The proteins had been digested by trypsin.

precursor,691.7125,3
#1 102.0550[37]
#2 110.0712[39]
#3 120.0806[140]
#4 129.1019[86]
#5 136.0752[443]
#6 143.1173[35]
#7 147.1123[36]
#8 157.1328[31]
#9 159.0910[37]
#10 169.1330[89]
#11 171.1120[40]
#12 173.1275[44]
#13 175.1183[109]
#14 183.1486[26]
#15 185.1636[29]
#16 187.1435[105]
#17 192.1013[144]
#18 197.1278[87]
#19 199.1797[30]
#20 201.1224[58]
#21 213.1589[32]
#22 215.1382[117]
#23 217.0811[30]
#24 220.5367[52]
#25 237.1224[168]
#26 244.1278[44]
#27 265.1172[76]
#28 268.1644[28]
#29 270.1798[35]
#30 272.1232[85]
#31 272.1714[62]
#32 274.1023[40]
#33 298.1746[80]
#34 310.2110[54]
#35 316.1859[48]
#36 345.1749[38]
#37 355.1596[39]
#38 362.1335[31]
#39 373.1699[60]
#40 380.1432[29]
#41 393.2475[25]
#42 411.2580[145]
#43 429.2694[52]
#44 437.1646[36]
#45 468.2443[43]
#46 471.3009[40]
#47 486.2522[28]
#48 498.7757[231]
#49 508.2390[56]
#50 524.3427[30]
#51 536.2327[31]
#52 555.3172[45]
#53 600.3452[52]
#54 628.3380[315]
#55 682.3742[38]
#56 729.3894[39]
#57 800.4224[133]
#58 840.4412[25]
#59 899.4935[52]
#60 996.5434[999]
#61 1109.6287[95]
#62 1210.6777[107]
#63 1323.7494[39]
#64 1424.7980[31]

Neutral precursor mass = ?
2072.116 Da. Working: subtract the proton mass 1.00728 from the m/z, then multiply by 3.

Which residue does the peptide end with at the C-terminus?
R, arginine.

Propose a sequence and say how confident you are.
YTDGVLTLTIPVAEEAKPR - 0.99

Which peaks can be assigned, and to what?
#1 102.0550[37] imm E
#2 110.0712[39] n/a
#3 120.0806[140] n/a
#4 129.1019[86] n/a
#5 136.0752[443] imm Y
#6 143.1173[35] int(VA-CO)
#7 147.1123[36] n/a
#8 157.1328[31] n/a
#9 159.0910[37] n/a
#10 169.1330[89] int(PV-CO)
#11 171.1120[40] int(VA)
#12 173.1275[44] n/a
#13 175.1183[109] y1
#14 183.1486[26] n/a
#15 185.1636[29] int(VL-CO)
#16 187.1435[105] int(LT-CO)
#17 192.1013[144] n/a
#18 197.1278[87] int(PV)
#19 199.1797[30] n/a
#20 201.1224[58] n/a
#21 213.1589[32] int(VL)
#22 215.1382[117] int(LT)
#23 217.0811[30] int(TD)
#24 220.5367[52] n/a
#25 237.1224[168] a2
#26 244.1278[44] n/a
#27 265.1172[76] b2
#28 268.1644[28] int(PVA)
#29 270.1798[35] int(GVL)
#30 272.1232[85] int(DGV)
#31 272.1714[62] y2
#32 274.1023[40] int(TDG)
#33 298.1746[80] int(TLT-H2O)
#34 310.2110[54] int(IPV)
#35 316.1859[48] int(TLT)
#36 345.1749[38] n/a
#37 355.1596[39] n/a
#38 362.1335[31] b3-H2O
#39 373.1699[60] int(TDGV)
#40 380.1432[29] b3
#41 393.2475[25] n/a
#42 411.2580[145] int(TIPV)
#43 429.2694[52] int(LTLT)
#44 437.1646[36] b4
#45 468.2443[43] n/a
#46 471.3009[40] y4
#47 486.2522[28] n/a
#48 498.7757[231] y9++
#49 508.2390[56] a5
#50 524.3427[30] n/a
#51 536.2327[31] b5
#52 555.3172[45] y10++
#53 600.3452[52] y5
#54 628.3380[315] n/a
#55 682.3742[38] n/a
#56 729.3894[39] y6
#57 800.4224[133] y7
#58 840.4412[25] n/a
#59 899.4935[52] y8
#60 996.5434[999] y9
#61 1109.6287[95] y10
#62 1210.6777[107] y11
#63 1323.7494[39] y12
#64 1424.7980[31] y13

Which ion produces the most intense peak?
The m/z 996.5434 peak is y9, meaning the last 9 residues (PVAEEAKPR), charge 1+.